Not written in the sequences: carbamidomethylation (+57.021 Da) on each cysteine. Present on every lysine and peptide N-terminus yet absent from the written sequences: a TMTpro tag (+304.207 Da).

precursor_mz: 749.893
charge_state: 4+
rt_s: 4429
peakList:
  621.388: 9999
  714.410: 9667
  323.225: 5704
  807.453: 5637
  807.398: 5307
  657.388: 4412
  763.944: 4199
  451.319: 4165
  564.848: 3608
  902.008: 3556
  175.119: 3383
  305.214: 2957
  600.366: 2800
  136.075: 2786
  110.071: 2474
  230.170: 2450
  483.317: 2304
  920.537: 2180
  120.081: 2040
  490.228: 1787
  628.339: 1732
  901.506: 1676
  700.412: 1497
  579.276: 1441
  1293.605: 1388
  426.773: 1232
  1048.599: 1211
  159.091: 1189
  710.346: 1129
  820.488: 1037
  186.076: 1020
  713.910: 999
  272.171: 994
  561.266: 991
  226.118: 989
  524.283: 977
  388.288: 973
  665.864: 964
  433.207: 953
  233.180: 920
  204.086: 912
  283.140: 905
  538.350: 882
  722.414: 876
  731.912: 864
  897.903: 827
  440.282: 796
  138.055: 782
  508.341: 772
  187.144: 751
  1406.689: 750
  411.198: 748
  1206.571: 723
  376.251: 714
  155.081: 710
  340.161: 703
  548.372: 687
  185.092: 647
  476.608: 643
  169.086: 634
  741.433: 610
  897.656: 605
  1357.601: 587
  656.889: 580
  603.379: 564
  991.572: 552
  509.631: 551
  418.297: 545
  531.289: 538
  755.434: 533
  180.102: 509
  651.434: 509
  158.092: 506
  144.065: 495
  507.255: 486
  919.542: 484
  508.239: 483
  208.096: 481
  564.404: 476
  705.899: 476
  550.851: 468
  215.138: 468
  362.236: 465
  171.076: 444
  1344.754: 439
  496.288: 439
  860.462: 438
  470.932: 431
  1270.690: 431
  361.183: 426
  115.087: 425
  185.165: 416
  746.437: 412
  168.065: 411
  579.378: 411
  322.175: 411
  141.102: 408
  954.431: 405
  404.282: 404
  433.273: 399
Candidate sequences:
* KDLYANNVLSGGTTM(+15.99)YP(+15.99)GIADR (prob. 25%)
Observed mass: 2995.543 Da
Interpreted peaks: 714.410 b7++; 807.398 y7; 657.388 b6++; 763.944 b8++; 564.848 b4++; 175.119 y1; 305.214 cleaved tag; 600.366 b5++; 136.075 imm(Y); 483.317 b3++; 1293.605 y13-CH4SO; 426.773 b2++; 820.488 b9++; 1406.689 y14-CH4SO; 1206.571 y12-CH4SO; 1357.601 y13; 531.289 y5; 755.434 b8-NH3++; 158.092 y1-NH3; 705.899 b7-NH3++; 361.183 y3; 954.431 y8

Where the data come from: The material is from Homo sapiens. The peptides come from proteins digested with trypsin. The fragmentation method was HCD, and the measurements were made on Orbitrap Exploris 480.